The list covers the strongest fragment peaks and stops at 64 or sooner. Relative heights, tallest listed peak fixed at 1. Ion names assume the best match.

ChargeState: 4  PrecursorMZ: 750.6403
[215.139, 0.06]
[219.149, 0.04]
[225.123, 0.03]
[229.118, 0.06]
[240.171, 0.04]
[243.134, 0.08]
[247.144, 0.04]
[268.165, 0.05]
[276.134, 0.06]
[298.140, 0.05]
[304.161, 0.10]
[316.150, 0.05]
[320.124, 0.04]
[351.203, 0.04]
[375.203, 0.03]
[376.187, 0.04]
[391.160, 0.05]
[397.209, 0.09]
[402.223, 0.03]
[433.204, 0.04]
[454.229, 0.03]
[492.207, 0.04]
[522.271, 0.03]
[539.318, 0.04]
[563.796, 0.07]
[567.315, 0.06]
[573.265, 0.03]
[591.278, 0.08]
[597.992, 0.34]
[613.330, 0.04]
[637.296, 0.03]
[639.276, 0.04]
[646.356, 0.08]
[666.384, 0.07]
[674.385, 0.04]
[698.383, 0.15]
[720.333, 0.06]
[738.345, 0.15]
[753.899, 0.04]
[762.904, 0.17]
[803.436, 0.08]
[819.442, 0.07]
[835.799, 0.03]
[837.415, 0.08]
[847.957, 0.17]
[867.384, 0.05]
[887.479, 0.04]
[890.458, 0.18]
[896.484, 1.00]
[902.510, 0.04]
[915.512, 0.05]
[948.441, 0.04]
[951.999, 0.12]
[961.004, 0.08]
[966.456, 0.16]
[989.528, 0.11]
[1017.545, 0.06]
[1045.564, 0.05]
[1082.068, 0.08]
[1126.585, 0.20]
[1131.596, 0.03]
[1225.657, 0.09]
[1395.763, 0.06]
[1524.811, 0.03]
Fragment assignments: {"215.139": "internal EI-CO", "219.149": "internal FV-CO", "225.123": "internal EI-H2O", "229.118": "internal VE", "243.134": "internal EI", "247.144": "internal FV", "268.165": "internal PGI", "276.134": "internal FGA", "298.140": "b3-H2O", "304.161": "y2", "316.150": "b3", "320.124": "internal DFG", "375.203": "internal GAFV", "376.187": "internal FVE", "391.160": "internal DFGA", "397.209": "internal IEPG", "433.204": "y3", "454.229": "internal PGIEG", "563.796": "y9++", "567.315": "internal PGIEGL", "573.265": "b6-H2O", "591.278": "b6", "597.992": "y16+++", "613.330": "y10++", "674.385": "y5", "698.383": "y12++", "720.333": "b7-H2O", "738.345": "b7", "753.899": "y13-H2O++", "762.904": "y13++", "819.442": "y14++", "837.415": "b8", "847.957": "y15++", "887.479": "y16-H2O++", "890.458": "y7", "896.484": "y16++", "948.441": "b9-H2O", "951.999": "y17-H2O++", "961.004": "y17++", "966.456": "b9", "989.528": "y8", "1017.545": "y18++", "1082.068": "y19++", "1126.585": "y9", "1131.596": "y20++", "1225.657": "y10", "1395.763": "y12", "1524.811": "y13"}
Assignment: VTDFGAFVEIEPGIEGLVHVSELKEER [0.99]
Molecular formula: C135H211N33O44; Explained intensity: 87%; Bond coverage: 18 of 26; Source protein: Small ribosomal subunit protein bS1 (rpsA, Q1D5U8); Location: 477-503; Neutral mass: 2998.532 Da

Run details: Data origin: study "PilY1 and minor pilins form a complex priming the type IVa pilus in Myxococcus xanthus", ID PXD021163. This one is from Myxococcus xanthus DK 1622. Experimental condition: strain: DK1622 derivative. Peptides were produced with trypsin as the protease. Instrument used: Q Exactive.